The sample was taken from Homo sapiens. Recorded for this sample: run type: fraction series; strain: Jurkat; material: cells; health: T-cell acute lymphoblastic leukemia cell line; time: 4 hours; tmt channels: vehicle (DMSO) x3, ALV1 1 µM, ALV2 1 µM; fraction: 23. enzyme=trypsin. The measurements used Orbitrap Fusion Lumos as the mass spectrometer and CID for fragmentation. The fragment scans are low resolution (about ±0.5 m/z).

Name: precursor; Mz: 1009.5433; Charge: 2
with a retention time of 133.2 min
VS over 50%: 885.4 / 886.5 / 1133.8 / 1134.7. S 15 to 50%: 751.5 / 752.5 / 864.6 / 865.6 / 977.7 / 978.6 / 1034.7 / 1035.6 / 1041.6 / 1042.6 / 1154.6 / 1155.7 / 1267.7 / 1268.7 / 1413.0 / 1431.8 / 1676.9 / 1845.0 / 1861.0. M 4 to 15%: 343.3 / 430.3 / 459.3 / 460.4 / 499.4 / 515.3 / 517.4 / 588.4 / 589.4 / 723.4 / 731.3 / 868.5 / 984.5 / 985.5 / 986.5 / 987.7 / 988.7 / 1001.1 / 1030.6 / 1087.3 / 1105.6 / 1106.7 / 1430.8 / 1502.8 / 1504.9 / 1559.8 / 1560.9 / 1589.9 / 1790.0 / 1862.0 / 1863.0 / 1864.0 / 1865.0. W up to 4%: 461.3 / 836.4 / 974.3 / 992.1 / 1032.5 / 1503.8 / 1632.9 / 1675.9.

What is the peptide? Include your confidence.
[+229.1629]-LSSAYLLGVPGSEQPDR
Match confidence: near certain

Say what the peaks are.
885.4  y8
886.5  y8 13C
1133.8  b9
977.7  b7
1041.6  y10
864.6  b6
751.5  b5
1034.7  b8
1154.6  y11
1155.7  y11 13C
752.5  b5 13C
1267.7  y12
588.4  b4
1430.8  y13
868.5  y8-NH3
515.3  y4
589.4  b4 13C
517.4  b3
430.3  b2
984.5  y9
723.4  a5
499.4  b3-H2O
343.3  b1
731.3  y6
1675.9  y16